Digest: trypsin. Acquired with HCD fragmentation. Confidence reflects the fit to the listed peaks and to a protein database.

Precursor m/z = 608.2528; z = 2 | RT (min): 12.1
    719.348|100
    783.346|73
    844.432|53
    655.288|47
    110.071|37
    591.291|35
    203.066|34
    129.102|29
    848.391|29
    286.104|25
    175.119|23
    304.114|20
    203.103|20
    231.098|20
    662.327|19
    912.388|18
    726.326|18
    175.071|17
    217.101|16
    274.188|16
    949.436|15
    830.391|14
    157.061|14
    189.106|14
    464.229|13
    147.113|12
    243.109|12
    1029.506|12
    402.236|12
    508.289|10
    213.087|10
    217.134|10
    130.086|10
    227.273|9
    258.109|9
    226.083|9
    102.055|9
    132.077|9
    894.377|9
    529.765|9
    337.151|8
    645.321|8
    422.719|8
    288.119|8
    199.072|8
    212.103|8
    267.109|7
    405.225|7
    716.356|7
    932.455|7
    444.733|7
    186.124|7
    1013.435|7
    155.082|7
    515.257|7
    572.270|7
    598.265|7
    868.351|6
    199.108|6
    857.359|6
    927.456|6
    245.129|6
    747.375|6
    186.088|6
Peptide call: SDTEGAGEM[Oxidation]FR
Chance of being right: 99%
Also possible: none found
Modified residues: oxidation on M9
Precursor error: +3.0 ppm
Termini: one end was not made by the enzyme
Order taken from the database: S1-D2, E8-F10
Fragment assignments: 102.055 -> immonium E; 175.071 -> a2; 175.119 -> y1; 186.088 -> int GAG; 203.066 -> b2; 258.109 -> int EGA; 286.104 -> b3-H2O; 288.119 -> int TEG; 304.114 -> b3; 405.225 -> y3-CH4SO; 591.291 -> y5-CH4SO; 598.265 -> y4; 655.288 -> y5; 662.327 -> y6-CH4SO; 719.348 -> y7-CH4SO; 726.326 -> y6; 783.346 -> y7; 848.391 -> y8-CH4SO; 894.377 -> y8-H2O; 912.388 -> y8; 949.436 -> y9-CH4SO; 1013.435 -> y9